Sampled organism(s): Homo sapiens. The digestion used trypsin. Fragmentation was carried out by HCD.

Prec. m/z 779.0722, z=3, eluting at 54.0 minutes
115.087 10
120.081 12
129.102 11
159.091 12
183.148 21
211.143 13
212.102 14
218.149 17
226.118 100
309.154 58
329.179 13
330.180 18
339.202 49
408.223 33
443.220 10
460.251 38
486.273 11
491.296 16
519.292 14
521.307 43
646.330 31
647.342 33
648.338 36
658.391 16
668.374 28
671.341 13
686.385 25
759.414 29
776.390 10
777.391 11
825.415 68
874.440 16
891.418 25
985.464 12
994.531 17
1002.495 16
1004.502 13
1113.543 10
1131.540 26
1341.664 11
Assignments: y2 +AK 218.149 | y4 +NQ 460.251 | y5 +W 646.330 | y6 +L 759.414 | y7 +D 874.440 | y8 +Q 1002.495 | y9 +E 1131.540 | y11 +PL 1341.664 | y11++ 671.341 | y14++ +PPN 825.415 | b6 686.385 | b9 +PPN 994.531 | y1-H2O 129.102 | y3-NH3 329.179 | y4-NH3 443.220 | y8-NH3 985.464 | b3-H2O 330.180 | b6-H2O 668.374 | a6 658.391 | int. LP-CO 183.148 | int. LP 211.143 | int. PN 212.102 | int. PQ 226.118 | int. PPN 309.154 | int. LPQ 339.202 | int. PPNPL 519.292 | int. PPNPLE 648.338 | immonium F 120.081 | immonium W 159.091
Candidate: FSLPQLPPNPLEQDLWNQAK
Match probability: 90%
Mods: none | Molecular formula: C108H163N27O31 | Monoisotopic mass: 2334.2008 Da | Backbone bonds with an ion: 9 of 19 | Organism: Homo sapiens | Precursor neutral mass: 2334.195 Da | Stretches of unproven order: F1-L6, P7-N9, P10-L11, N17-Q18, A19-K20